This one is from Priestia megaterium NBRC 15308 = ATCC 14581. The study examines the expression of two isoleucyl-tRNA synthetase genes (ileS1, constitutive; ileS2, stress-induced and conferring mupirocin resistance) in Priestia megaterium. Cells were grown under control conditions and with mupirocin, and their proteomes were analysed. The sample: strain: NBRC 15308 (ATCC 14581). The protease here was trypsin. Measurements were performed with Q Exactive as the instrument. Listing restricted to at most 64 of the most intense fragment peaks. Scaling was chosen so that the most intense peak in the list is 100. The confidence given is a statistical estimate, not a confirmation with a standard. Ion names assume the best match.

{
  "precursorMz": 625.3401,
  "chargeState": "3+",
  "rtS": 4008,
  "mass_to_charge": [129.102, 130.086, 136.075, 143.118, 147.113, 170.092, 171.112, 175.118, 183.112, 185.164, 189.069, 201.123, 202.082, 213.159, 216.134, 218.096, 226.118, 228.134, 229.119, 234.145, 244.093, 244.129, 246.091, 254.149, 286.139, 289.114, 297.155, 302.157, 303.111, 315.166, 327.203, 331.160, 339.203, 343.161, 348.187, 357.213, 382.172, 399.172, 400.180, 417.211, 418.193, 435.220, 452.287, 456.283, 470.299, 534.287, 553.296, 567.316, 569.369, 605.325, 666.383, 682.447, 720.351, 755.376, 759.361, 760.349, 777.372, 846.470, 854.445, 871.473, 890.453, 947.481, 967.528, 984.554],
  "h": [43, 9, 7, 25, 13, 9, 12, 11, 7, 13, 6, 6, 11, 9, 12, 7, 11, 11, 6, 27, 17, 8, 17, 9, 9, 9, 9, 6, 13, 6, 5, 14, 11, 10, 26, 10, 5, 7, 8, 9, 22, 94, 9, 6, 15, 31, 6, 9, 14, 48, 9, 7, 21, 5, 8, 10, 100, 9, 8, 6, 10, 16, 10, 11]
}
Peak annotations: 129.10 is y1-H2O, 130.09 is y1-NH3, 143.12 is int GI-CO, 147.11 is y1, 171.11 is int GI, 185.16 is int IV-CO, 189.07 is int MG, 201.12 is a2, 202.08 is int SN, 213.16 is int IV, 216.13 is y2-H2O, 218.10 is int NM-CO, 228.13 is int IN, 229.12 is b2, 234.15 is y2, 244.09 is int GDA, 244.13 is int DK, 246.09 is int NM, 286.14 is int IGD, 289.11 is int SNS, 303.11 is int NMG, 327.20 is int VIN, 331.16 is y3-NH3, 339.20 is b3-H2O, 343.16 is int GIGD, 348.19 is y3, 357.21 is b3, 417.21 is y4-H2O, 418.19 is y4-NH3, 435.22 is y4, 452.29 is b4-H2O, 456.28 is int DKIV, 470.30 is b4, 534.29 is y5, 569.37 is b5, 605.33 is y6, 682.45 is b6, 720.35 is y7, 759.36 is y8-H2O, 760.35 is y8-NH3, 777.37 is y8, 890.45 is y9, 947.48 is y10, 967.53 is b9-NH3, 984.55 is b9
Likeliest peptide: IDKIVINMGIGDAVSNSK - 99%
Modifications: none
Mass error: +0.3 ppm
Backbone bonds with an ion: 15 of 17
Protein: Large ribosomal subunit protein uL5 (rplE, A0A0B6ANK8)
Protein positions: 31-48
Protein's organism: Priestia megaterium